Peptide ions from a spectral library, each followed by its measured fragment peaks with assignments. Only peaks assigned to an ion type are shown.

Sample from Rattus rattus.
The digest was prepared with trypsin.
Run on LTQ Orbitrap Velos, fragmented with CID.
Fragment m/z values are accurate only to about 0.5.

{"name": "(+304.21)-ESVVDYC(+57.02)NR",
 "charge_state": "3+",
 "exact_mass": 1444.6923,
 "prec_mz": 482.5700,
 "productMz": [289.27,306.82,360.41,364.41,404.73,408.85,413.90,417.74,434.30,435.33,449.26,450.27,499.42,503.29,504.31,506.94,521.29,522.38,602.38,603.39,612.30,613.31,620.40,621.36,709.32,710.31,719.48,720.46,727.35,728.32,808.41,826.41,827.41,834.51,835.53,997.60],
 "ab": [59,76,302,182,57,25,617,57,104,12,303,53,67,161,25,38,122,19,69,25,277,71,1000,182,31,36,148,38,631,195,35,171,70,116,38,11],
 "label": ["y2","y4++","b4++","y5++","y6-H2O++","b5-H2O++","y6++","b5++","b1","b1 isotope","y3","y3 isotope","b6++","b2-H2O","b2-H2O isotope","y8++","b2","b2 isotope","b3-H2O","b3-H2O isotope","y4","y4 isotope","b3","b3 isotope","y5-H2O","y5-NH3","b4","b4 isotope","y5","y5 isotope","y6-H2O","y6","y6 isotope","b5","b5 isotope","b6"]}
ID confidence: secure